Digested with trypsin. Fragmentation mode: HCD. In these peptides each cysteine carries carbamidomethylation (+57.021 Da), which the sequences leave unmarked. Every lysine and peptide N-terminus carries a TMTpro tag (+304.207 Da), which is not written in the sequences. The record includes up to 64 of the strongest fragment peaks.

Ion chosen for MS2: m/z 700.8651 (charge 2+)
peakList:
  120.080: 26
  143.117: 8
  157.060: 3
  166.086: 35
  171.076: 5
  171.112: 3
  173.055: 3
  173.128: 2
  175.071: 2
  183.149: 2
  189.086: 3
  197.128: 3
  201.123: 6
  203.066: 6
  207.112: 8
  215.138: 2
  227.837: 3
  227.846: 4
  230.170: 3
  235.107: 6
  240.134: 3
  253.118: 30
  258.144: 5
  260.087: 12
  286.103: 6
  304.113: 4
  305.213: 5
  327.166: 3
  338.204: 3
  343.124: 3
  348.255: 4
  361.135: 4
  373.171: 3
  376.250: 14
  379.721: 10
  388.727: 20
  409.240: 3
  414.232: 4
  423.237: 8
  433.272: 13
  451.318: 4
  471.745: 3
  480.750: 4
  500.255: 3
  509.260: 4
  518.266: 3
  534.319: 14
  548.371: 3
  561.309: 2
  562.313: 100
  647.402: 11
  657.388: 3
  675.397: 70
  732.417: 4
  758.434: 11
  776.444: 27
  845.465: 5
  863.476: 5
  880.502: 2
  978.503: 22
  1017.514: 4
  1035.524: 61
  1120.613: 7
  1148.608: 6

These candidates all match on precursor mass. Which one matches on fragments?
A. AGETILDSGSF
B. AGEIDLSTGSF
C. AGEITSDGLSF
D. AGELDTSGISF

Candidate C: AGEITSDGLSF.

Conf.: very high
Labelled peaks: 562.313 = b(3); 675.397 = b(4); 1035.524 = b(8); 166.086 = y(1); 253.118 = y(2); 776.444 = b(5); 120.080 = Imm-F; 978.503 = b(7); 534.319 = a(3); 376.250 = b(1); 433.272 = b(2); 260.087 = internal SDG; 758.434 = b(5)-H2O; 647.402 = a(4); 143.117 = internal GL-CO; 1120.613 = a(9); 1148.608 = b(9); 286.103 = internal TSD-H2O; 203.066 = internal SD; 201.123 = internal LS; 235.107 = y(2)-H2O; 258.144 = internal GLS; 863.476 = b(6); 171.076 = internal TS-H2O; 305.213 = whole tag; 845.465 = b(6)-H2O; 304.113 = internal TSD; 348.255 = a(1); 1017.514 = b(8)-H2O; 361.135 = internal TSDG; 173.055 = internal DG; 657.388 = b(4)-H2O; 189.086 = internal TS; 373.171 = internal SDGL; 171.112 = internal GL; 240.134 = internal GLS-H2O; 197.128 = internal IT-H2O; 173.128 = internal LS-CO; 215.138 = internal IT; 175.071 = internal SD-CO